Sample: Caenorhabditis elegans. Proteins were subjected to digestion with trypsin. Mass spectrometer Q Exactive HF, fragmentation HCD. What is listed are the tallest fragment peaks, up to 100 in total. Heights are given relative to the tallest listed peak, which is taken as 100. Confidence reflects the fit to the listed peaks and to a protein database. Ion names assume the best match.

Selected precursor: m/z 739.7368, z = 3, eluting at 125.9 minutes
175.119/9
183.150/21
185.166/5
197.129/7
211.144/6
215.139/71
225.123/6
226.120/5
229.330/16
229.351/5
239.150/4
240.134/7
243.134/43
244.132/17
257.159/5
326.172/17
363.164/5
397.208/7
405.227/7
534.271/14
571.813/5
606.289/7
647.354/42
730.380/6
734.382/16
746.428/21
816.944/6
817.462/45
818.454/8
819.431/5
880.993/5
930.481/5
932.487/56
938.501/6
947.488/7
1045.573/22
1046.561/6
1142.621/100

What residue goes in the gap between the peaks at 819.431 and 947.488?
It works out to 128.057, which fits glutamine (Q) (residue mass 128.059).

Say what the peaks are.
m/z 175.119: y1
m/z 405.227: y3
m/z 534.271: y4
m/z 647.354: y5
m/z 746.428: y6
m/z 817.462: y7
m/z 932.487: y8
m/z 1045.573: y9
m/z 1142.621: y10
m/z 571.813: y10++
m/z 816.944: y14++
m/z 880.993: y15++
m/z 938.501: y16++
m/z 243.134: b2
m/z 819.431: b7
m/z 947.488: b8
m/z 257.159: y2-NH3
m/z 225.123: b2-H2O
m/z 730.380: b6-H2O
m/z 215.139: a2
m/z 183.150: int PI-CO
m/z 211.144: int PI
m/z 244.132: int DK
m/z 326.172: int PID
m/z 363.164: int YAQ
m/z 397.208: int PIDA

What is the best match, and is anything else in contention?
ELVDKYAQKPIDAVIEMVR
Confidence: near certain, 99%

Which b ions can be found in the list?
b2, b7 and b8.

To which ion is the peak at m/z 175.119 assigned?
The peak at m/z 175.119 is assigned to y1, which represents the last residue (R), charge 1+.

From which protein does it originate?
Staphylococcal nuclease domain-containing protein 1 (tsn-1, Q19328), residues 185 to 203.

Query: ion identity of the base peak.
m/z 1142.621 = y10; the last 10 residues (PIDAVIEMVR), charge 1+.